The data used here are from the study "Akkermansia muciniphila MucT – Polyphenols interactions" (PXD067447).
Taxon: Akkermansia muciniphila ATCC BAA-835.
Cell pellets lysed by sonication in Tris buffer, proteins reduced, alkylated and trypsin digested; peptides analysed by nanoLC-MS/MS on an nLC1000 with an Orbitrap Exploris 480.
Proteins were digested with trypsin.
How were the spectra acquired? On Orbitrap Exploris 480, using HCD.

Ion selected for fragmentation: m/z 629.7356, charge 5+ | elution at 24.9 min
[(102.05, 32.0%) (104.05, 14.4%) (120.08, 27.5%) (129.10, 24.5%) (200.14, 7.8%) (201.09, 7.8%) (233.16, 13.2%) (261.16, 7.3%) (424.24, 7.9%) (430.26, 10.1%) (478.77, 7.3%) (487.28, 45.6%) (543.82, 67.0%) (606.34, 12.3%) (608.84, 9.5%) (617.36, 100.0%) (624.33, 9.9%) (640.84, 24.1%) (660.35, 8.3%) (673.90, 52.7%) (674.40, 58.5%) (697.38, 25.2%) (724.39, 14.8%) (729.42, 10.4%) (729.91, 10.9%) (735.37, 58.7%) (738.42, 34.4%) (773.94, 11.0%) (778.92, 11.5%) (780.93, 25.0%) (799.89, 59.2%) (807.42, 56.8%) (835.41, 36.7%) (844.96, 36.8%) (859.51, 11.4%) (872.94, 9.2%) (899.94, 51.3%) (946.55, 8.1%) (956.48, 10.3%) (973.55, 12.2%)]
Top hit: KGQVTPVHVYTSGDEAELFLNGKSQGVRK, probability 90%
Modified residues: none; Monoisotopic mass: 3143.6364 Da; Mass error: +1.7 ppm; Intensity explained: 78%; Bond coverage: 11 of 28; Observed mass: 3143.642 Da; Order not fixed by the main ion series: K1-H8, Y10-D14, G22-K23, S24-K29
Marked peaks:
[(102.05, 32.0%)[imm. E] (104.05, 14.4%)[?] (120.08, 27.5%)[imm. F] (129.10, 24.5%)[y1-H2O] (200.14, 7.8%)[?] (201.09, 7.8%)[int. EA] (233.16, 13.2%)[int. LF-CO] (261.16, 7.3%)[int. LF] (424.24, 7.9%)[b8²⁺] (430.26, 10.1%)[y8²⁺] (478.77, 7.3%)[y9-NH3²⁺] (487.28, 45.6%)[y9²⁺] (543.82, 67.0%)[y10²⁺] (606.34, 12.3%)[?] (608.84, 9.5%)[y11-NH3²⁺] (617.36, 100.0%)[y11²⁺] (624.33, 9.9%)[?] (640.84, 24.1%)[b12-NH3²⁺] (660.35, 8.3%)[?] (673.90, 52.7%)[y12²⁺] (674.40, 58.5%)[y6] (697.38, 25.2%)[?] (724.39, 14.8%)[?] (729.42, 10.4%)[y13-H2O²⁺] (729.91, 10.9%)[y13-NH3²⁺] (735.37, 58.7%)[b14²⁺] (738.42, 34.4%)[y13²⁺] (773.94, 11.0%)[y14²⁺] (778.92, 11.5%)[?] (780.93, 25.0%)[?] (799.89, 59.2%)[b15²⁺] (807.42, 56.8%)[?] (835.41, 36.7%)[b16²⁺] (844.96, 36.8%)[?] (859.51, 11.4%)[y8] (872.94, 9.2%)[?] (899.94, 51.3%)[b17²⁺] (946.55, 8.1%)[b9] (956.48, 10.3%)[b18²⁺] (973.55, 12.2%)[y9]]